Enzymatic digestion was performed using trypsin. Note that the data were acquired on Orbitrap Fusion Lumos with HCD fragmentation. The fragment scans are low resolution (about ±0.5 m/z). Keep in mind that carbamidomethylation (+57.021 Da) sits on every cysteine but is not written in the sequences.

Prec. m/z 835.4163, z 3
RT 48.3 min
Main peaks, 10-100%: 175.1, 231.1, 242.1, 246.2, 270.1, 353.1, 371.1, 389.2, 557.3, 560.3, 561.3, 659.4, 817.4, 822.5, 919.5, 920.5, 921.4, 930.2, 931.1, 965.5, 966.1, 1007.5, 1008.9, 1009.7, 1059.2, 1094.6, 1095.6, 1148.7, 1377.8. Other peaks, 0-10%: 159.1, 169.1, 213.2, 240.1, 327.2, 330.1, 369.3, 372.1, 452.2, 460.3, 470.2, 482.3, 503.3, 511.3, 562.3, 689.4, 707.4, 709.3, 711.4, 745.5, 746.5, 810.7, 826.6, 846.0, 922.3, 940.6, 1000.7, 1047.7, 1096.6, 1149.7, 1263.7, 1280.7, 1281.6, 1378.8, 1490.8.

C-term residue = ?
That is arginine (R).

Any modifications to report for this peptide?
No, none to report.

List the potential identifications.
* GTTEVSAPAAELNDTKPIFGNSER - 99%

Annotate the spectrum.
m/z 159.1: b2
m/z 175.1: y1
m/z 242.1: b3-H2O
m/z 371.1: b4-H2O
m/z 372.1: b4-H2O 13C
m/z 389.2: b4
m/z 470.2: b5-H2O
m/z 557.3: b6-H2O
m/z 689.4: y12 2+
m/z 709.3: y6
m/z 822.5: y7
m/z 846.0: y15 2+
m/z 919.5: y8
m/z 920.5: y8 13C
m/z 930.2: y17 2+
m/z 965.5: y18 2+
m/z 1008.9: y19 2+
m/z 1047.7: y9
m/z 1148.7: y10
m/z 1149.7: y10 13C
m/z 1263.7: y11
m/z 1377.8: y12
m/z 1378.8: y12 13C
m/z 1490.8: y13

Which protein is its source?
Kinetoplast-associated protein, putative (Tb08.10K10.440, Q57YV4), residues 238 to 261.

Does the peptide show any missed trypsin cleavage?
No missed sites.

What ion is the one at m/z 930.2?
m/z 930.2: y17 2+, the last 17 residues (PAAELNDTKPIFGNSER), charge 2+.

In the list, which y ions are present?
y1, y6, y7, y8, y9, y10, y11, y12, y13, y15, y17, y18 and y19.